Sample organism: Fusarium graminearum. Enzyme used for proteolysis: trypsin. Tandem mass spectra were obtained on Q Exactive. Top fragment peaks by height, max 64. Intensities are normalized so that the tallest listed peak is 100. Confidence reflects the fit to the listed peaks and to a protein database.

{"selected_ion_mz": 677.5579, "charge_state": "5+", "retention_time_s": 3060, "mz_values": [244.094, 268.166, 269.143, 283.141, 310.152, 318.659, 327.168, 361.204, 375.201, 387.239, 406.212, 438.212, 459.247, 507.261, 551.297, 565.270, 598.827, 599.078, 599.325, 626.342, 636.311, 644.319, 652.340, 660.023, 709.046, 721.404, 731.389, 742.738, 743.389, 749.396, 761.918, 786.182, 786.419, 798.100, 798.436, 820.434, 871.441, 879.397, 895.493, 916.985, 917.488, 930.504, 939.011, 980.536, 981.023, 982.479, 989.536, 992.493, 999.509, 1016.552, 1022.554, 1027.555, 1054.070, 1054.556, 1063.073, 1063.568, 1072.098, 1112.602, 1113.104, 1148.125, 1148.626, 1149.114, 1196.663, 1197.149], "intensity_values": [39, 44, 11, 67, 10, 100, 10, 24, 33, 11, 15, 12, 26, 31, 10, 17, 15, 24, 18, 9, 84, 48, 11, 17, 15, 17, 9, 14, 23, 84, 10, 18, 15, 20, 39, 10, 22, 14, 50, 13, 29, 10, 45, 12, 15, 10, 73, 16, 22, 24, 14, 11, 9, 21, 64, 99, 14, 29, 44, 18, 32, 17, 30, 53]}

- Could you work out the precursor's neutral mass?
  First m/z − 1.00728, then × 5: 3382.753 Da.

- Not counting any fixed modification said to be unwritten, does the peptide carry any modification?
  No, none to report.

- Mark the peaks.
  - 406.21: y4
- 507.26: y5
- 644.32: y6
- 743.39: y7
- 871.44: y8
- 999.51: y9
- 895.49: y16²⁺
- 939.01: y17²⁺
- 626.34: y17³⁺
- 989.54: y18²⁺
- 660.02: y18³⁺
- 1063.07: y19²⁺
- 709.05: y19³⁺
- 1112.60: y20²⁺
- 1148.13: y21²⁺
- 1196.66: y22²⁺
- 798.10: y22³⁺
- 244.09: b3
- 879.40: b10
- 992.49: b11
- 981.02: b20²⁺
- 982.48: y9-NH3
- 930.50: y17-NH3²⁺
- 980.54: y18-H2O²⁺
- 1054.07: y19-H2O²⁺
- 1054.56: y19-NH3²⁺
- 268.17: int(PAV)
- 310.15: int(ATH)
- 327.17: int(GAPT)
- 798.44: y22³⁺ isotope
- 1063.57: y19²⁺ isotope
- 1113.10: y20²⁺ isotope
- 1148.63: y21²⁺ isotope

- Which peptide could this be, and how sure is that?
  DGAPTGATHAIPAVFTSPIRPDIVQQVHTGMAK - confident

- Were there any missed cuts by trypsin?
  The peptide contains none.

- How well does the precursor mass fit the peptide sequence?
  The theoretical m/z is 677.5564, which gives an error of +2.2 ppm.